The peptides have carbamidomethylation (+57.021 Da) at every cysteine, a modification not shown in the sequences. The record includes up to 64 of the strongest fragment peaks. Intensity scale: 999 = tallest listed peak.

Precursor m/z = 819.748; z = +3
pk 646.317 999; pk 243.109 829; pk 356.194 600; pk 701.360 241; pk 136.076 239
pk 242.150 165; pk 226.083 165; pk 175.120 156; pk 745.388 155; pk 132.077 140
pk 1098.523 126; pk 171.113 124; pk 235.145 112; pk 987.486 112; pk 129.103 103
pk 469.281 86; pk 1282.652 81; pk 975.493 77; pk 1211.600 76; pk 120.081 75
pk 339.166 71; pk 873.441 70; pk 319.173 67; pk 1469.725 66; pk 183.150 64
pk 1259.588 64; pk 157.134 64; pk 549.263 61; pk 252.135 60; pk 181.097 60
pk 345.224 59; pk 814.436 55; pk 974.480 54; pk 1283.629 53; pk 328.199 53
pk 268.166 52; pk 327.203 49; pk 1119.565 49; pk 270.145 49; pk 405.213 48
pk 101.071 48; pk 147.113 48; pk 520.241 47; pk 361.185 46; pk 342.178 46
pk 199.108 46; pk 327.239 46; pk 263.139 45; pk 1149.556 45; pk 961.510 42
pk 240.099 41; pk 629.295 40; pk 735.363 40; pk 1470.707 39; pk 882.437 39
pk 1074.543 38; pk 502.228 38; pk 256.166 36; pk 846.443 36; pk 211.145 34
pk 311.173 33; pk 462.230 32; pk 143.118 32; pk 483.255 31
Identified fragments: y1 +R 175.120, y3 +GE 361.185, y3^2 181.097, y4 +T 462.230, y5 +S 549.263, y6 +P 646.317, y7 +V 745.388, y8 +Q 873.441, y9 +N 987.486, y12 +GSQ 1259.588, y14 +PL 1469.725, y14^2 735.363, y20^3 701.360, b2 +NQ 243.109, b3 +I 356.194, b4 +I 469.281, y6-NH3 629.295, y10-NH3 1098.523, b2-NH3 226.083, b3-NH3 339.166, a3 328.199, int(LG-CO) 143.118, int(LG) 171.113, int(IP-CO) 183.150, int(PT) 199.108, int(IP) 211.145, int(QI) 242.150, int(PTA-H2O) 252.135, int(PLG) 268.166, int(PTA) 270.145, int(NQV) 342.178, int(PLGSQ) 483.255, int(PTAYS) 520.241, imm. Q 101.071, imm. Y 136.076
Candidate: NQIIPTAYSPLGSQNQVPSTGER, probability 99%
Modified residues: none; Intensity explained: 75%; Bonds covered: 13 of 22; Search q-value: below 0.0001; Source protein: Gld1 (gcy-1, Q7S3U4); Location: 215-237; Taxon: Neurospora crassa; Precursor neutral mass: 2456.222 Da; Order not fixed by the main ion series: N1-Q2, P5-S9, P10-L11, G12-Q14, G21-E22

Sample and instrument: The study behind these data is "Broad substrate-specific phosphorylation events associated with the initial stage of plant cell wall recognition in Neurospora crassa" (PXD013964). Species of origin: Neurospora crassa. Sample conditions: strain: FGSC 2489; genotype: wild type; medium: Vogel's salts, pre-grown on 2% sucrose; treatment: cellobiose; dose: 0.5%; time: 2 minute. The peptides result from digestion with trypsin. The instrument in this experiment was Q Exactive.